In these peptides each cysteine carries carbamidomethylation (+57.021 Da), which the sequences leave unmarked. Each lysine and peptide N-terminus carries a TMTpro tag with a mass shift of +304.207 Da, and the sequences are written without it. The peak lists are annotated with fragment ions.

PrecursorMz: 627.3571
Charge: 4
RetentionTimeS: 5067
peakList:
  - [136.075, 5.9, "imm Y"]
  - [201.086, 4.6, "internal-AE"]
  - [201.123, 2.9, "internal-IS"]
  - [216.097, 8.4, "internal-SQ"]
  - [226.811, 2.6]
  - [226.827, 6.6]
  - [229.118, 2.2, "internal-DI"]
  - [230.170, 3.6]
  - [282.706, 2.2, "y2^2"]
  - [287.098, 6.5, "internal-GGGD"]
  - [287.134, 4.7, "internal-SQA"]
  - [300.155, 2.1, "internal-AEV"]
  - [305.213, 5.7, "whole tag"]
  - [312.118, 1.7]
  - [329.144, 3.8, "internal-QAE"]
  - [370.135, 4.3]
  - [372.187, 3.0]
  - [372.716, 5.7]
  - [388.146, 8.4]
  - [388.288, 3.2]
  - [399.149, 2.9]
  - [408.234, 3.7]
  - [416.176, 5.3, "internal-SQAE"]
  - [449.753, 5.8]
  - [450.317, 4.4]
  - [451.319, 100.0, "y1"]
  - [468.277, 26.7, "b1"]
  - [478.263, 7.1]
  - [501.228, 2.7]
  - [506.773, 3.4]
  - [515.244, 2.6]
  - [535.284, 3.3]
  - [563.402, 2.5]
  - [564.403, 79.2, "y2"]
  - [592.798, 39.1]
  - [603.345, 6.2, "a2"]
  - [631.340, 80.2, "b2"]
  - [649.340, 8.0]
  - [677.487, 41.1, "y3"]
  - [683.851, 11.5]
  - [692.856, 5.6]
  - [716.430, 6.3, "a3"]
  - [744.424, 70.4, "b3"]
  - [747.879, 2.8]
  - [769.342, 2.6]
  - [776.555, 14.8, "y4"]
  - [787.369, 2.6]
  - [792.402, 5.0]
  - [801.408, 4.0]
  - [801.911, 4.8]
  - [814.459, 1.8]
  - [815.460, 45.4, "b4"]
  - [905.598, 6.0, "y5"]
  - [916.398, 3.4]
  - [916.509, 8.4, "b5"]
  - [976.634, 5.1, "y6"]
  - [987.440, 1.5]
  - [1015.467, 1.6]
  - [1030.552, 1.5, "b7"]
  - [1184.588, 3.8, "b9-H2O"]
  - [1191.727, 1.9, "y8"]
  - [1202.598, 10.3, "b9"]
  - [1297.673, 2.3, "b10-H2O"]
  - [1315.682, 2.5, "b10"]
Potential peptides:
* YYLATGGGDISQAEVLLK (99%)
Formula: C102[13C]14H186N22[15N]4O34 | Monoisotopic mass: 2505.3976 Da | Precursor error: +0.7 ppm | Matched intensity: 77% | Bonds covered: 14 of 17 | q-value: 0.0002 | Order taken from the database: G8-D9, S11-Q12

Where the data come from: The proteins had been digested by trypsin. Spectra were acquired on Orbitrap Fusion Lumos.